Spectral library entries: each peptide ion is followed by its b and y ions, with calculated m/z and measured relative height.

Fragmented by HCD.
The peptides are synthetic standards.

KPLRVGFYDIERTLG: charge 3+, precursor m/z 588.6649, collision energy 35
189.123 16 y2
226.155 10 b2
248.174 5 b4²⁺
290.171 4 y3
297.708 2 b5²⁺
326.219 4 b6²⁺
344.703 5 y6²⁺
399.753 15 b7²⁺
446.272 40 y4
481.285 12 b8²⁺
495.340 3 b4
538.798 32 b9²⁺
575.315 72 y5
595.340 5 b10²⁺
651.430 3 b6
659.861 6 b11²⁺
688.399 117 y6
713.378 20 y12²⁺
737.912 2 b12²⁺
769.920 93 y13²⁺
788.436 5 b13²⁺
798.498 13 b7
803.426 77 y7
818.446 999 y14²⁺
966.489 19 y8
1076.589 6 b9
1113.557 3 y9
1170.579 11 y10
1269.647 7 y11

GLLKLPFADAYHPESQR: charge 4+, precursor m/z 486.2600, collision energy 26
171.113 135 b2
175.119 20 y1
284.197 27 b3
303.178 7 y2
308.656 66 y5²⁺
311.718 151 b6²⁺
368.169 12 y9³⁺
377.186 153 y6²⁺
385.252 13 b7²⁺
390.210 40 y3
391.848 23 y10³⁺
412.292 40 b4
420.771 19 b8²⁺
440.870 6 y11³⁺
458.717 109 y7²⁺
473.221 137 y12³⁺
478.284 4 b9²⁺
494.236 273 y8²⁺
510.916 52 y13³⁺
525.376 377 b5
551.749 808 y9²⁺
553.614 123 y14³⁺
587.268 999 y10²⁺
591.309 334 y15³⁺
616.305 589 y5
622.429 186 b6
660.802 228 y11²⁺
709.328 814 y12²⁺
753.364 113 y6
765.870 355 y13²⁺
769.497 203 b7
829.918 4 y14²⁺
840.534 17 b8
916.427 30 y7
987.464 14 y8
1102.491 8 y9
1173.528 14 y10
1320.597 5 y11

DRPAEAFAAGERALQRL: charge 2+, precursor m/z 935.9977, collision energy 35
272.135 267 b2
288.203 36 y2
569.268 100 b5
600.383 41 y5
651.867 41 y12²⁺
756.484 66 y6
800.434 198 y15²⁺
870.450 917 b16²⁺
878.484 999 y16²⁺
1115.512 44 b11
1302.728 41 y12
1599.860 118 y15

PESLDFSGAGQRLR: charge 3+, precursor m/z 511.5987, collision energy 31
175.119 60 y1
227.103 192 b2
288.203 18 y2
314.135 60 b3
315.196 5 y5²⁺
422.741 32 y8²⁺
427.219 12 b4
496.275 297 y9²⁺
542.246 19 b5
553.789 188 y10²⁺
610.331 148 y11²⁺
653.847 999 y12²⁺
718.368 567 y13²⁺

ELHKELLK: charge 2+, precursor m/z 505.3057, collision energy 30
147.113 616 y1
243.134 67 b2
260.197 86 y2
373.281 86 y3
380.193 165 b3
384.242 999 y6²⁺
440.784 191 y7²⁺
502.324 133 y4
508.288 67 b4
630.419 251 y5
750.414 130 b6
767.477 245 y6
863.499 197 b7

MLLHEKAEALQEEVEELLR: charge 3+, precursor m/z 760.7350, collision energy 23
175.119 251 y1
245.132 262 b2
288.203 213 y2
358.216 102 b3
401.287 165 y3
476.750 39 b8²⁺
495.275 111 b4
508.767 43 y8²⁺
512.268 155 b9²⁺
530.330 297 y4
568.810 581 b10²⁺
572.796 238 y9²⁺
624.317 318 b5
629.338 148 y10²⁺
632.840 841 b11²⁺
659.372 746 y5
664.856 39 y11²⁺
697.361 762 b12²⁺
752.412 226 b6
758.441 754 y6
761.882 999 b13²⁺
811.416 679 b14²⁺
828.944 102 y14²⁺
875.938 210 b15²⁺
887.483 615 y7
893.465 202 y15²⁺
940.459 155 b16²⁺
952.492 111 b8
961.995 396 y16²⁺
997.001 209 b17²⁺
1016.526 841 y8
1018.537 345 y17²⁺
1023.529 142 b9
1053.543 197 b18²⁺
1136.613 214 b10
1144.584 292 y9

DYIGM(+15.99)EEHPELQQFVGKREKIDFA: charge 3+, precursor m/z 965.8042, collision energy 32
237.123 195 y2
279.098 999 b2
392.182 164 b3
449.203 159 b4
839.967 84 y14²⁺
878.473 100 y7
904.489 99 y15²⁺
953.015 614 y16²⁺
1021.545 204 y17²⁺
1063.589 285 y9
1086.066 136 y18²⁺
1150.587 124 y19²⁺
1162.658 143 y10
1252.616 187 y21²⁺
1309.158 71 y22²⁺
1309.726 146 y11